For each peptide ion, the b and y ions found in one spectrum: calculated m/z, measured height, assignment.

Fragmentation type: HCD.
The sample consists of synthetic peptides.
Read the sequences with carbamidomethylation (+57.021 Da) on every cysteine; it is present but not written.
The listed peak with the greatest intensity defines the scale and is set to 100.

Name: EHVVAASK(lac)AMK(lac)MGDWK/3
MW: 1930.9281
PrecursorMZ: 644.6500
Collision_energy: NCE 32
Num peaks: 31
147.113 36 y1+
267.109 37 b2+
304.164 3 b6++
333.192 62 y2+
366.177 46 b3+
418.702 10 y6++
447.738 1 b8++
448.219 12 y3+
465.246 23 b4+
484.222 20 y7++
505.241 52 y4+
519.741 1 y8++
536.283 34 b5+
607.320 83 b6+
619.799 2 y9++
636.281 100 y5+
663.315 2 y10++
694.352 28 b7+
698.834 1 y11++
714.355 1 b12++
836.397 69 y6+
893.419 3 b15++
894.468 15 b8+
965.505 37 b9+
967.438 72 y7+
1038.475 59 y8+
1096.546 12 b10+
1238.591 5 y9+
1296.662 2 b11+
1325.623 1 y10+
1427.702 1 b12+

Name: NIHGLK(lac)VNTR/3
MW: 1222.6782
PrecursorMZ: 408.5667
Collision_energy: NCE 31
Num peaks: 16
175.119 78 y1+
195.608 1 y3++
211.611 1 b4++
228.134 7 b2+
245.143 4 y4++
276.167 27 y2+
365.193 11 b3+
390.210 100 y3+
422.215 21 b4+
489.278 70 y4+
498.783 26 y8++
535.299 30 b5+
689.394 12 y5+
735.415 19 b6+
834.483 1 b7+
859.500 14 y7+

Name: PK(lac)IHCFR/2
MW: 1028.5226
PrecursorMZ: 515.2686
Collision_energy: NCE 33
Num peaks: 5
175.119 81 y1+
298.176 100 b2+
322.187 12 y2+
411.260 26 b3+
548.319 8 b4+

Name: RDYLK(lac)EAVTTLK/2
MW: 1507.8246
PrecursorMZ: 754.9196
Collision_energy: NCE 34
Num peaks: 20
147.113 87 y1+
260.197 46 y2+
272.135 9 b2+
361.245 35 y3+
435.199 8 b3+
439.224 37 b6++
462.292 44 y4+
474.743 46 b7++
524.277 19 b8++
548.283 27 b4+
561.361 8 y5+
574.801 25 b9++
632.398 10 y6+
748.399 29 b5+
877.441 76 b6+
948.479 100 b7+
1047.547 84 b8+
1148.595 39 b9+
1249.642 51 b10+
1362.726 33 b11+

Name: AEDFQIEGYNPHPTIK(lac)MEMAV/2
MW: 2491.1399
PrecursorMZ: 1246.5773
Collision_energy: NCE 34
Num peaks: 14
189.123 10 y2+
201.087 35 b2+
316.114 100 b3+
463.182 20 b4+
591.241 30 b5+
704.325 10 b6+
1091.547 15 y9+
1228.606 9 y10+
1325.659 16 y11+
1401.607 7 b12+
1602.766 7 y13+
1659.787 15 y14+
1788.829 13 y15+
1901.914 6 y16+

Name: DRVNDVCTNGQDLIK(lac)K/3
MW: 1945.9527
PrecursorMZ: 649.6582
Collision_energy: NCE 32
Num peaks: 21
147.113 59 y1+
243.127 13 b4++
300.640 7 b5++
347.229 46 y2+
350.175 19 b6++
371.204 7 b3+
430.190 7 b7++
460.313 7 y3+
485.247 100 b4+
573.397 12 y4+
600.274 96 b5+
688.424 33 y5+
699.342 57 b6+
800.873 1 b14++
816.483 12 y6+
873.504 21 y7+
900.931 68 b15++
960.420 6 b8+
987.547 11 y8+
1088.595 8 y9+
1131.485 3 b10+

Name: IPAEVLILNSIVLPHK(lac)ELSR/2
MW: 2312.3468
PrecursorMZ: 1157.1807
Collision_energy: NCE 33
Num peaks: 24
175.119 14 y1+
211.144 6 b2+
262.151 4 y2+
282.181 6 b3+
375.235 7 y3+
411.224 24 b4+
504.278 6 y4+
510.292 100 b5+
623.376 71 b6+
704.394 5 y5+
736.460 35 b7+
841.453 5 y6+
849.544 6 b8+
938.505 91 y7+
963.587 2 b9+
1050.619 3 b10+
1051.589 35 y8+
1150.658 41 y9+
1263.742 19 y10+
1350.774 30 y11+
1464.817 63 y12+
1577.901 65 y13+
1690.985 24 y14+
1804.069 16 y15+

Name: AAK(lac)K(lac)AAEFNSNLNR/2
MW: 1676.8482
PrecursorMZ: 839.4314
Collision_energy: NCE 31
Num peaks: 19
143.081 11 b2+
175.119 24 y1+
289.162 26 y2+
343.198 100 b3+
402.246 3 y3+
516.289 3 y4+
543.314 23 b4+
603.321 15 y5+
614.351 17 b5+
668.336 3 y11++
685.388 8 b6+
717.364 23 y6+
814.430 9 b7+
864.432 46 y7+
961.499 1 b8+
993.475 49 y8+
1064.512 48 y9+
1135.549 100 y10+
1335.665 52 y11+

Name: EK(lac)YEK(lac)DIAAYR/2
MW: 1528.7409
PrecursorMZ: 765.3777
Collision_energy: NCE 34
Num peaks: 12
175.119 17 y1+
330.166 29 b2+
338.182 13 y2+
409.219 21 y3+
454.745 1 y7++
480.257 34 y4+
493.229 15 b3+
593.341 38 y5+
708.367 73 y6+
908.484 47 y7+
1037.526 61 y8+
1200.589 100 y9+

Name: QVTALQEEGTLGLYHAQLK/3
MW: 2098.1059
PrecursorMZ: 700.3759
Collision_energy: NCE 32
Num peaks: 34
147.113 31 y1+
228.134 40 b2+
260.197 24 y2+
298.679 5 y5++
380.211 8 y6++
388.255 15 y3+
400.219 11 b4+
436.753 2 y7++
459.293 10 y4+
465.264 19 y8++
513.303 5 b5+
521.806 3 y9++
572.330 2 y10++
596.352 17 y5+
665.362 17 y12++
729.883 19 y13++
759.415 100 y6+
770.404 5 b7+
793.912 5 y14++
850.454 9 y15++
856.436 1 b16++
872.499 12 y7+
885.973 5 y16++
899.447 6 b8+
920.465 22 b17++
929.520 94 y8+
936.497 6 y17++
1042.604 25 y9+
1143.652 4 y10+
1200.674 45 y11+
1227.622 1 b12+
1329.716 6 y12+
1458.759 7 y13+
1586.817 3 y14+

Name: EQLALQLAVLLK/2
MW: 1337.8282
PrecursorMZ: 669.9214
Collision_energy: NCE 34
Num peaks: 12
147.113 34 y1+
258.108 100 b2+
260.197 42 y2+
371.193 31 b3+
373.281 58 y3+
472.349 33 y4+
543.386 41 y5+
656.471 59 y6+
784.529 69 y7+
897.613 92 y8+
968.650 77 y9+
1081.734 72 y10+

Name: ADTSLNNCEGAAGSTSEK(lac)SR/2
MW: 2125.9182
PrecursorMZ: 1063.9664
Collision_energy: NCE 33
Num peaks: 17
175.119 22 y1+
187.071 9 b2+
262.151 25 y2+
288.119 11 b3+
375.151 9 b4+
462.267 27 y3+
488.235 4 b5+
591.310 15 y4+
678.342 26 y5+
716.321 4 b7+
779.389 22 y6+
866.421 19 y7+
923.443 95 y8+
994.480 85 y9+
1065.517 21 y10+
1122.539 100 y11+
1251.581 47 y12+

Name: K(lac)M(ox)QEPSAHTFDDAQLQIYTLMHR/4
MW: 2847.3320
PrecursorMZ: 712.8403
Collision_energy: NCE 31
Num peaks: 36
175.119 89 y1+
222.113 3 y3++
312.178 42 y2+
329.179 4 y5++
333.152 15 b8+++
348.159 8 b2+
410.710 2 y6++
443.218 22 y3+
467.252 6 y7++
476.217 1 b3+
499.224 1 b8++
531.282 28 y8++
556.302 31 y4+
558.907 15 b14+++
587.824 2 y9++
623.282 4 b10++
639.288 3 b16+++
657.350 48 y5+
676.983 100 b17+++
680.796 8 b11++
687.339 7 y17+++
738.309 62 b12++
773.828 19 b13++
802.398 28 y13++
820.413 42 y6+
834.401 18 y21+++
837.857 34 b14++
860.382 14 b7+
894.399 8 b15++
933.497 70 y7+
958.428 6 b16++
1014.970 61 b17++
1061.556 53 y8+
1174.640 4 y9+
1245.557 2 b10+
1488.763 2 y12+

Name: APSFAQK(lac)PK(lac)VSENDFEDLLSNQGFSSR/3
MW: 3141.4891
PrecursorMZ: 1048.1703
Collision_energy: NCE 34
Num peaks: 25
169.097 4 b2+
175.119 22 y1+
256.129 4 b3+
262.151 11 y2+
349.183 30 y3+
403.198 12 b4+
474.235 9 b5+
496.251 8 y4+
550.293 4 b9++
553.273 32 y5+
602.293 13 b6+
681.331 17 y6+
795.374 34 y7+
802.409 53 b7+
882.406 100 y8+
899.462 3 b8+
995.490 58 y9+
1099.578 11 b9+
1108.575 20 y10+
1198.647 24 b10+
1223.601 21 y11+
1285.679 3 b11+
1352.644 18 y12+
1499.713 9 y13+
1614.740 3 y14+